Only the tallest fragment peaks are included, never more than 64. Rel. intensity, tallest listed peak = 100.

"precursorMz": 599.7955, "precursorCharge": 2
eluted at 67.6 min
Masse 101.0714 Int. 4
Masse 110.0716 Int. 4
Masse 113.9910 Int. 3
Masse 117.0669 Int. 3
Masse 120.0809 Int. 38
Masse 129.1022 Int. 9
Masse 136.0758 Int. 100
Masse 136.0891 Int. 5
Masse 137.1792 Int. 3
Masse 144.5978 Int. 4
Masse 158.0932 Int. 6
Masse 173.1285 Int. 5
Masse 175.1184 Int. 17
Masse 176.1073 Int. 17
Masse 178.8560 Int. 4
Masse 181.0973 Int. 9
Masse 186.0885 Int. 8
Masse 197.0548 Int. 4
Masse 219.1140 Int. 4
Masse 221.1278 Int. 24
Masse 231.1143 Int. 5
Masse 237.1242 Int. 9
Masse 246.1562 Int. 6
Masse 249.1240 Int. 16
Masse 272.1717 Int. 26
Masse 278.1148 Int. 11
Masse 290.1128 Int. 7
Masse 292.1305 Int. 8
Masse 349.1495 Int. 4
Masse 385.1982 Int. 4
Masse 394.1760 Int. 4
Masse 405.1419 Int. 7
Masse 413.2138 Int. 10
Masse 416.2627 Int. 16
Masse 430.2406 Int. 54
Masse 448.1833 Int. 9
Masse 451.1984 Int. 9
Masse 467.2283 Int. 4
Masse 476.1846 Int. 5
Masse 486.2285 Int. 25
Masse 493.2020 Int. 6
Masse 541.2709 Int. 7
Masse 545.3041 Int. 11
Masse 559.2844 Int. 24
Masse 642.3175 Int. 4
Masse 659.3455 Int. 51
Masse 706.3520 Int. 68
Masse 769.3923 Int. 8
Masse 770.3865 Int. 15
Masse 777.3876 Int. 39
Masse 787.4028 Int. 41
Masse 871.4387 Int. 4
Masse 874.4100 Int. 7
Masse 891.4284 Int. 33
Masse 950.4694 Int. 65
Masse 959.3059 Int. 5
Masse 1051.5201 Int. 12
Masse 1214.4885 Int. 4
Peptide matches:
#1 FTYQNEGIAR - 99%
Share of listed intensity explained: 50% | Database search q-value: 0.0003 | Neutral mass: 1197.576 Da | Residues the ladder does not order: G7-I8
Marked peaks: 101.07: immonium Q; 120.08: immonium F; 136.08: immonium Y; 158.09: y1-NH3; 175.12: y1; 221.13: a2; 231.11: b2-H2O; 246.16: y2; 249.12: b2; 292.13: int YQ; 385.20: y7-H2O^2+; 394.18: b3-H2O; 416.26: y4; 467.23: y8-NH3^2+; 545.30: y5; 642.32: y6-NH3; 659.35: y6; 769.39: y7-H2O; 770.39: y7-NH3; 787.40: y7; 950.47: y8; 1051.52: y9

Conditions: Origin (species): Saccharomyces cerevisiae. Conditions of this sample: material: mitochondria. Protease for the digest: trypsin. The instrument in this experiment was Orbitrap Exploris 480.